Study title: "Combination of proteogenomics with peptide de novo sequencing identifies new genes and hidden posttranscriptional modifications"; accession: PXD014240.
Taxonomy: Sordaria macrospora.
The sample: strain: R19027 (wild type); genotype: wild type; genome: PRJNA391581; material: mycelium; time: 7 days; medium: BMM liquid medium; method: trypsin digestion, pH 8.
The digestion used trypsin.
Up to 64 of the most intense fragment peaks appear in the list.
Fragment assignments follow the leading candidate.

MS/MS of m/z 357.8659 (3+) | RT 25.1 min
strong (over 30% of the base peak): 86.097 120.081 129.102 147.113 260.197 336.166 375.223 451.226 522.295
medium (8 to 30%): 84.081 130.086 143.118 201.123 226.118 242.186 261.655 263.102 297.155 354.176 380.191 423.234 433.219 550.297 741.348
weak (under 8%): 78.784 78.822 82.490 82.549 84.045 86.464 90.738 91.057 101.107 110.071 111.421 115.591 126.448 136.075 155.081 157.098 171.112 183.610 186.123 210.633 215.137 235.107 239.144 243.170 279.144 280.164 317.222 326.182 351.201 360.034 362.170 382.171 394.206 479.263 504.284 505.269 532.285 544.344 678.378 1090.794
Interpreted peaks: 147.113 y1+ +K, 260.197 y2+ +L, 375.223 y3+ +D, 522.295 y4+ +F, 678.378 y6+ +GV, 297.155 b3+ +AD(-h2o)K, 394.206 b4+ +P, 451.226 b5+ +G, 226.118 b5++, 550.297 b6+ +V, 129.102 y1-H2O+, 130.086 y1-NH3+, 242.186 y2-H2O+, 243.170 y2-NH3+, 504.284 y4-H2O+, 505.269 y4-NH3+, 279.144 b3-H2O+, 433.219 b5-H2O+, 532.285 b6-H2O+, 423.234 a5+, 155.081 int(PG), 157.098 int(GV), 235.107 int(FD-CO), 263.102 int(FD), 362.170 int(VFD), 380.191 int(D(-h2o)KPG), 84.081 imm K-NH3, 86.097 imm L/I, 101.107 imm K, 120.081 imm F
Potential peptides:
1) AD(-h2o)KPGVFDLK (fairly high)
Calculated mass: 1070.5760 Da; Cleavages seen: 7 of 9; Organism: Sordaria macrospora; Order taken from the database: A1-K3